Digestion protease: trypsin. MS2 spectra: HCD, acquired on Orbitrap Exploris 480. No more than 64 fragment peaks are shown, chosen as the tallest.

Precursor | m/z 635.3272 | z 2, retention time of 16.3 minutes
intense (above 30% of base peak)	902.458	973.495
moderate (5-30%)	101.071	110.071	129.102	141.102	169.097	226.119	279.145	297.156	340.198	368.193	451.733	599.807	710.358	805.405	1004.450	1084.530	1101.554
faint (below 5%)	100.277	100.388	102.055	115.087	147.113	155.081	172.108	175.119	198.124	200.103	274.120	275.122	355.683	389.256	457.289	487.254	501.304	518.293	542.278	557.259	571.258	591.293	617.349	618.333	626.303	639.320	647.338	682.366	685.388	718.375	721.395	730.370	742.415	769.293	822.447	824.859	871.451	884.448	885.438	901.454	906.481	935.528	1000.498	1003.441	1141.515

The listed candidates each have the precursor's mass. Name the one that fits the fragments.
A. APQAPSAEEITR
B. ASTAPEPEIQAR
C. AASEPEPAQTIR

(A)

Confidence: 0.99
Annotation: 101.071 (imm(Q)), 102.055 (imm(E)), 141.102 (a2), 169.097 (b2), 172.108 (internal-QA-CO), 175.119 (y1), 198.124 (internal-PQ-CO), 200.103 (internal-QA), 226.119 (internal-PQ), 279.145 (b3-H2O), 297.156 (b3), 340.198 (a4), 368.193 (b4), 451.733 (y8²⁺), 487.254 (y9²⁺), 518.293 (y4), 542.278 (y10-H2O²⁺), 591.293 (y11-NH3²⁺), 599.807 (y11²⁺), 647.338 (y5), 718.375 (y6), 805.405 (y7), 884.448 (y8-H2O), 885.438 (y8-NH3), 902.458 (y8), 973.495 (y9), 1084.530 (y10-NH3), 1101.554 (y10)
Looks chimeric with: RGPQAEAPVEEGPQLAEK (3+, m/z 635.99): 147.113 (y1), 639.320 (b6), 685.388 (y6), 710.358 (b7), 742.415 (y7), 871.451 (y8), 906.481 (b9), 1000.498 (y9)